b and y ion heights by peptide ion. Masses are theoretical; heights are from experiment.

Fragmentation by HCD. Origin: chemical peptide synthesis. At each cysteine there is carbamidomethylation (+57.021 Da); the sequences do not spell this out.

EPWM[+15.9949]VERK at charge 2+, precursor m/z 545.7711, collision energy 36
147.113;0.10 [y1] 227.103;0.02 [b2] 303.214;0.56 [y2] 339.684;0.03 [y5(2+)] 432.257;0.58 [y3] 432.723;0.16 [y6(2+)] 481.250;0.18 [y7(2+)] 531.325;1.00 [y4]
678.360;0.57 [y5] 864.440;0.42 [y6]

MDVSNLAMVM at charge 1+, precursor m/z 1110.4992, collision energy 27
247.075;0.13 [b2] 346.143;0.15 [b3] 433.175;0.08 [b4] 547.218;0.17 [b5] 660.302;0.73 [b6] 731.339;1.00 [b7] 862.380;0.77 [b8] 961.448;0.37 [b9]

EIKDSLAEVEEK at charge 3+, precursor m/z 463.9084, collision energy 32
147.113;0.28 [y1] 243.134;0.04 [b2] 252.637;0.05 [y4(2+)] 276.155;0.63 [y2] 352.677;0.04 [y6(2+)] 371.229;0.04 [b3] 405.198;0.42 [y3] 486.256;0.06 [b4]
504.266;1.00 [y4] 510.248;0.02 [y9(2+)] 573.288;0.21 [b5] 574.296;0.12 [y10(2+)] 633.309;0.93 [y5] 686.372;0.14 [b6] 704.346;0.95 [y6] 757.409;0.04 [b7]
886.452;0.03 [b8] 904.462;0.02 [y8] 1019.489;0.02 [y9]